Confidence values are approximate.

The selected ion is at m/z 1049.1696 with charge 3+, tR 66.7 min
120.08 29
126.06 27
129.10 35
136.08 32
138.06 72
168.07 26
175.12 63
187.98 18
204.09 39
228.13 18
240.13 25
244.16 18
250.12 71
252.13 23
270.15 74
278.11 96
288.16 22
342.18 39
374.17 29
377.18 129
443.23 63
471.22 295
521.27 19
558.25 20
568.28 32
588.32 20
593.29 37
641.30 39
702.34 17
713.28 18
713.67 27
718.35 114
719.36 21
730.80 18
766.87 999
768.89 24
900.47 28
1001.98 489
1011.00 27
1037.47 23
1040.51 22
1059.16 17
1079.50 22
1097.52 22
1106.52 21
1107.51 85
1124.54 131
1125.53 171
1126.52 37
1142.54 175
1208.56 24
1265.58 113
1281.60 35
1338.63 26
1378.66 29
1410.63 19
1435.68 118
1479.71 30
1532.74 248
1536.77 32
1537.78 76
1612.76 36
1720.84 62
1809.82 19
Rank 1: QKGQDQDAASIPPFEPPGPGSYENLSTGTR at M+1 (high)
Intensity explained: 67%
Protein: E3 ubiquitin-protein ligase HACE1 (HACE1, Q8IYU2)
Organism: Homo sapiens
Stretches of unproven order: Q1-I11, P12-E15, P19-S21, Y22-L25, S26-T29
Fragment matches: 120.08: b2-H2O++, 136.08: immonium Y, 175.12: y1, 228.13: internal NL, 240.13: b2-NH3, 252.13: y5-H2O++, 342.18: internal PPF, 374.17: internal PFE, 471.22: internal PPFE, 521.27: y5, 568.28: internal PPFEP, 641.30: y12++, 718.35: y14++, 766.87: y15++, 1001.98: y19++, 1040.51: y9, 1124.54: b11-H2O, 1125.53: b11-NH3, 1142.54: b11, 1281.60: y12, 1338.63: y13, 1435.68: y14, 1532.74: y15, 1612.76: b15

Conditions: The sample was prepared from Homo sapiens. Recorded for this sample: material: bladder tissue; method: LC-MS/MS, Q Exactive HF. The protease used was trypsin. The fragmentation method was HCD.